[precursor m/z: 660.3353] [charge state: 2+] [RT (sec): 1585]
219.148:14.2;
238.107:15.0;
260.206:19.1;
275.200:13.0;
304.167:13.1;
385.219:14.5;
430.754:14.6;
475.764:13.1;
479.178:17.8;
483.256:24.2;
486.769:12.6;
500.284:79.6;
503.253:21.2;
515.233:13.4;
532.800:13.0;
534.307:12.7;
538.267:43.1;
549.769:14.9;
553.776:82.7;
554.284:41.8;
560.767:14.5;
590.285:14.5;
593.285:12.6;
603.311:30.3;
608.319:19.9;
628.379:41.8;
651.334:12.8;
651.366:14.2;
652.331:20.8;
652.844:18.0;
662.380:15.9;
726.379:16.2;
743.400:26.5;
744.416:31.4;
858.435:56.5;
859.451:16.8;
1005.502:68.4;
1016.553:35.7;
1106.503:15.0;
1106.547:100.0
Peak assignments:
385.219: y3-H2O+
479.178: internal TFDD
483.256: y4-NH3+
500.284: y4+
503.253: y8++
515.233: b9-NH3++
553.776: y9++
603.311: y10++
628.379: y5+
651.334: parent-H2O++
726.379: y6-NH3+
743.400: y6+
858.435: y7+
1005.502: y8+
1106.547: y9+
Best candidate: NVTFDDKPEVR
Estimated confidence: confident
Other candidates: none
PTMs: none
Chemical formula: C57H90N16O20
Matched intensity: 56%
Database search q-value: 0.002
Order taken from the database: P8-R11

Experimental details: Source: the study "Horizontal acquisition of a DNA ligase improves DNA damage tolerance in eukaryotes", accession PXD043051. Source species: Adineta vaga. Peptides were produced with trypsin as the protease. The instrument used was timsTOF Pro.